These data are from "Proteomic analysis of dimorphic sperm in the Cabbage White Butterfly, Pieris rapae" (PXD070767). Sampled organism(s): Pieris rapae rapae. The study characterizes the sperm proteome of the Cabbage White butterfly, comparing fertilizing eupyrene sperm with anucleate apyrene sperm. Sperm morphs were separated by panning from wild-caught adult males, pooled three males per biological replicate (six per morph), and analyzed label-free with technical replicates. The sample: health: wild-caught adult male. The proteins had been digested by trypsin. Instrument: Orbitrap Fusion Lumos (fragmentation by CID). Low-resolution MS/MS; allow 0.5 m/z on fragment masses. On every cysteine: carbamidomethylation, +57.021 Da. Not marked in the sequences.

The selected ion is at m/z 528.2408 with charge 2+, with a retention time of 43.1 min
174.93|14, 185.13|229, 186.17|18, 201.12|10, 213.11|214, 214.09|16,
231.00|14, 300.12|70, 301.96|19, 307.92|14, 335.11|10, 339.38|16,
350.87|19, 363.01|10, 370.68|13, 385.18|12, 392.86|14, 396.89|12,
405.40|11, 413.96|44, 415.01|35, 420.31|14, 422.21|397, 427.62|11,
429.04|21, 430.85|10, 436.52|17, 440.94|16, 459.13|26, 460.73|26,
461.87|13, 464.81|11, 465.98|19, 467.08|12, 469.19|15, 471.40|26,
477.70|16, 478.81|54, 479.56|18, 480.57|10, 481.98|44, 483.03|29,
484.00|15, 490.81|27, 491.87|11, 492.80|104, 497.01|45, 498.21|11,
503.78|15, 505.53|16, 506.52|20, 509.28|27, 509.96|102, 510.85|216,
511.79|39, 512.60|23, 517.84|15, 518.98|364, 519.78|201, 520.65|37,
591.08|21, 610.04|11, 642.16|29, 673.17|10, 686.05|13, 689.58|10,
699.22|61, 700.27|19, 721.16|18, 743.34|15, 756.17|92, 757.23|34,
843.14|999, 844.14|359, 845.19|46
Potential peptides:
  VISGGCFCR - 0.99
Modified residues: only the fixed ones
Chemical formula: C43H70N14O13S2
Error: -1.7 ppm
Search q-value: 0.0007
Fragment ions: 185.13 -> a2, 213.11 -> b2, 300.12 -> b3, 422.21 -> y7^2, 478.81 -> y8^2, 481.98 -> y3, 518.98 -> p-H2O^2, 642.16 -> y4, 699.22 -> y5, 700.27 -> y5 iso1, 756.17 -> y6, 757.23 -> y6 iso1, 843.14 -> y7, 844.14 -> y7 iso1